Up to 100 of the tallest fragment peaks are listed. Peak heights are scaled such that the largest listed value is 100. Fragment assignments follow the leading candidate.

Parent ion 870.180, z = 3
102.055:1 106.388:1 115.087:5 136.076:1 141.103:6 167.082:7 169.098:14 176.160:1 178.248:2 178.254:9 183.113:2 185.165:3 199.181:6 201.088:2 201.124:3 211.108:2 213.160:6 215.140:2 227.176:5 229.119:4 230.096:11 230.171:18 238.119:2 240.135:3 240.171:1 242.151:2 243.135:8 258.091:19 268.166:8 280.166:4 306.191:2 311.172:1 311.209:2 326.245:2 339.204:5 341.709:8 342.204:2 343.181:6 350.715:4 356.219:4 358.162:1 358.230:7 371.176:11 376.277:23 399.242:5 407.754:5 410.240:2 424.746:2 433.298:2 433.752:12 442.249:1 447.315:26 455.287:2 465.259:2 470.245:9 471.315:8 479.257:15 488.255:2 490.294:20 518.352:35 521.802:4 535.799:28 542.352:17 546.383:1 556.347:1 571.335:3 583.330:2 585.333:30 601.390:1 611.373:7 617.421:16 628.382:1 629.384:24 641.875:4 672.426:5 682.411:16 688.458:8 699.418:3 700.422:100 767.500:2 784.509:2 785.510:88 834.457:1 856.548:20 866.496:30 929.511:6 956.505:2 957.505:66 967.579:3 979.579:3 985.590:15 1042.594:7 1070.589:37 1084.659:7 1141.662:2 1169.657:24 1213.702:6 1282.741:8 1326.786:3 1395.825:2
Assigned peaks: 102.055 imm. E, 141.103 int(AP-CO), 169.098 int(AP), 185.165 int(IV-CO), 199.181 int(LL-CO), 201.088 int(EA), 201.124 int(EV-CO), 211.108 int(EV-H2O), 213.160 int(IV), 215.140 int(LE-CO), 227.176 int(LL), 229.119 int(EV), 230.096 int(PC[+57.0215]-CO), 230.171 whole tag, 240.135 int(APA), 242.151 int(AVA), 243.135 int(LE), 258.091 int(PC[+57.0215]), 268.166 int(PAV), 326.245 int(IVL), 339.204 int(APAV), 342.204 int(LEV), 356.219 int(LLE), 358.162 int(EVE), 358.230 b(1), 371.176 int(PC[+57.0215]I), 376.277 y(1), 410.240 int(PAVAA), 447.315 y(2), 455.287 int(VLLE), 470.245 int(PC[+57.0215]IV), 471.315 b(2), 518.352 y(3), 542.352 b(3), 583.330 int(PC[+57.0215]IVL), 601.390 a(4), 611.373 b(4)-H2O, 617.421 y(4), 629.384 b(4), 672.426 a(5), 682.411 b(5)-H2O, 688.458 y(5), 700.422 b(5), 785.510 y(6), 856.548 y(7), 929.511 a(7), 957.505 b(7), 967.579 y(8)-H2O, 985.590 y(8), 1042.594 a(8), 1070.589 b(8), 1084.659 y(9), 1141.662 a(9), 1169.657 b(9), 1213.702 y(10), 1282.741 b(10), 1326.786 y(11), 1395.825 b(11)
Best match: [+229.1629]-QLASAPC[+57.0215]IVLLEVEAPAVAAK[+229.1629] 99%
Backbone bonds with an ion: 19 of 20
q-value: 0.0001
Order taken from the database: P6-C7

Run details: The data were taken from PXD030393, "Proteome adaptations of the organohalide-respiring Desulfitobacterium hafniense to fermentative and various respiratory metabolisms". Taxonomy: Desulfitobacterium hafniense DCB-2. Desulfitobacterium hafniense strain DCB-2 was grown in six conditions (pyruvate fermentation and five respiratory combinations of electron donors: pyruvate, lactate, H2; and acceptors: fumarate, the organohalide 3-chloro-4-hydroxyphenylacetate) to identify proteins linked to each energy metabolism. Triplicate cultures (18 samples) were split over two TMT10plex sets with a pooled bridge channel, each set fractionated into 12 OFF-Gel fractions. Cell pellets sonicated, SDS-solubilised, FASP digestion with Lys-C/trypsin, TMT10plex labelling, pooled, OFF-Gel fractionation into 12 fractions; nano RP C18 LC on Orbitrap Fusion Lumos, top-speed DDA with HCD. The sample: strain: DCB-2; material: cells; extract: OFF-Gel peptide fraction; fraction: 01. The proteins had been digested by trypsin. Instrument: Orbitrap Fusion Lumos (fragmentation by HCD).